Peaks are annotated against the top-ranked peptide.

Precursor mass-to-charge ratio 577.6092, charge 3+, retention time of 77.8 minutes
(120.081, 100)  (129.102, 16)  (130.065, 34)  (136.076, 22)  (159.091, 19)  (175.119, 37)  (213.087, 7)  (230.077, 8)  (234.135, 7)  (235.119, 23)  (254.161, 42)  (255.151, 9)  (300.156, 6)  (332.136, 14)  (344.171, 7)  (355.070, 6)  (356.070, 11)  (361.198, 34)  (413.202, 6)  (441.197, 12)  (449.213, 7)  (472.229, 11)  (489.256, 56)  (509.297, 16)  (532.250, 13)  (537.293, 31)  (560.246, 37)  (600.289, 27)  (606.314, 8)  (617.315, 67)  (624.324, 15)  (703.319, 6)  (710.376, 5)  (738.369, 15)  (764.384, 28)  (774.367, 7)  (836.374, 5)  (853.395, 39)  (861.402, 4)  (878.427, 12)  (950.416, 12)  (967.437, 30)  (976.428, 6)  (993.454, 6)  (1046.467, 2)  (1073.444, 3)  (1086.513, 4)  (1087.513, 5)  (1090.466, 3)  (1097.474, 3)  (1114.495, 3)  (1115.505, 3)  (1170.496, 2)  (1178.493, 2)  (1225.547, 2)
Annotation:
y1 175.119
y2 361.198
y3 489.256
y4 617.315
y5 764.384
y6 878.427
y7 993.454
b2 254.161
b4 537.293
b5 624.324
b6 738.369
b7 853.395
b8 967.437
y2-NH3 344.171
y3-NH3 472.229
y4-NH3 600.289
y6-NH3 861.402
y7-NH3 976.428
y8-NH3 1090.466
b5-H2O 606.314
b7-NH3 836.374
b8-NH3 950.416
b9-NH3 1097.474
b10-NH3 1225.547
a4 509.297
a6 710.376
int ND 230.077
immonium F 120.081
immonium W 159.091
Sequences that fit:
1. RPPWSNDNFQQWR (firm, 99%)
Modifications: none; Stretches of unproven order: R1-P2, P3-W4

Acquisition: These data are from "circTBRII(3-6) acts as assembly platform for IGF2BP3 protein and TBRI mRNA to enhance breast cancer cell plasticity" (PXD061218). Sample origin: Homo sapiens. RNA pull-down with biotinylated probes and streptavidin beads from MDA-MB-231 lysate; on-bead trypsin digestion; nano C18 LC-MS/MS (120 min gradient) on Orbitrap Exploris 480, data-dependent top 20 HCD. Experimental condition: strain: MDA-MB-231; material: cell lysate; extract: RNA pull-down with biotinylated antisense probe, on-bead tryptic digest. Protease used: trypsin. For these measurements the instrument was Orbitrap Exploris 480 and fragmentation was done by HCD.